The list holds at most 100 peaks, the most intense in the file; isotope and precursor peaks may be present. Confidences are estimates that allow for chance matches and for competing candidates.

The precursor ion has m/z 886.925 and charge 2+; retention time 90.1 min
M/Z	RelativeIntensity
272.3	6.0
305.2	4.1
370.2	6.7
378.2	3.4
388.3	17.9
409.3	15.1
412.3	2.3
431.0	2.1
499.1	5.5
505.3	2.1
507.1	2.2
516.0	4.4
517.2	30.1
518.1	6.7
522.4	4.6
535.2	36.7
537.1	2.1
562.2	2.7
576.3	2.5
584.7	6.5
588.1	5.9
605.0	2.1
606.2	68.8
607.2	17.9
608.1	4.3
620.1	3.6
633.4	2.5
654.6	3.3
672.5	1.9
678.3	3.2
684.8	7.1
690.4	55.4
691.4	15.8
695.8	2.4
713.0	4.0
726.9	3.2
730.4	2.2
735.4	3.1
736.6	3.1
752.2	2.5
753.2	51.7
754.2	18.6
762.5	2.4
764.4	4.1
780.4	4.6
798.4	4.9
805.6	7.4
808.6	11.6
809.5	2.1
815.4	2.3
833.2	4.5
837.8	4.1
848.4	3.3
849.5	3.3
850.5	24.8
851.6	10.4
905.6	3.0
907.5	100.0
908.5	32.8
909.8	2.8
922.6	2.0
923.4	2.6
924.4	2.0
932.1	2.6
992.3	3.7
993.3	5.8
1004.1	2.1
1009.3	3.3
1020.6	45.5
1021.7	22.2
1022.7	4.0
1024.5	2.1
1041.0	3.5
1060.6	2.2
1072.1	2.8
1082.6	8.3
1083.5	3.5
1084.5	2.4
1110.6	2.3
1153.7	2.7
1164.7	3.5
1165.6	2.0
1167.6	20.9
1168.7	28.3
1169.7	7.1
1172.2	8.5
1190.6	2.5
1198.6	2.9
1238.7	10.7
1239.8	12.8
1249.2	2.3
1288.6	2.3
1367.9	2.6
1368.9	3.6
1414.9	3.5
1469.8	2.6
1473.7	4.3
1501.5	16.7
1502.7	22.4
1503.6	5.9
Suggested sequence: [Formyl]-EFTEAFLGC[Carbamidomethyl]PAIHPR
Match confidence: 90%
Other possibilities: nothing close
PTMs: formylation on the N-terminus and carbamidomethylation on C9; Matched intensity: 67%; Backbone bonds with an ion: 11 of 14; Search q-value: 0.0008; Organism: Homo sapiens; Measured neutral mass: 1771.835 Da; Stretches of unproven order: T3-E4, P10-A11, P14-R15
Assignments: {"272.3": "y2", "305.2": "b2", "378.2": "a3", "388.3": "b3-H2O", "409.3": "y3", "505.3": "y4-NH3", "517.2": "b4-H2O", "518.1": "b4-H2O M+1", "522.4": "y4", "535.2": "b4", "606.2": "b5", "607.2": "b5 M+1", "672.5": "y6-H2O", "690.4": "y6", "691.4": "y6 M+1", "753.2": "b6", "754.2": "b6 M+1", "808.6": "y14 2+", "848.4": "b7-H2O", "850.5": "y7", "851.6": "y7 M+1", "907.5": "y8", "908.5": "y8 M+1", "923.4": "b8", "1020.6": "y9", "1021.7": "y9 M+1", "1083.5": "b9", "1084.5": "b9 M+1", "1167.6": "y10", "1238.7": "y11", "1473.7": "a13"}

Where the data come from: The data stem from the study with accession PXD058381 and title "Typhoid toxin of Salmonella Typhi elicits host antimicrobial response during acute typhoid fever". The sample originates from Homo sapiens. Digestion enzyme: trypsin. Which instrument and fragmentation? LTQ Orbitrap Elite and CID. Fragment masses are of low resolution, good to about 0.5 m/z.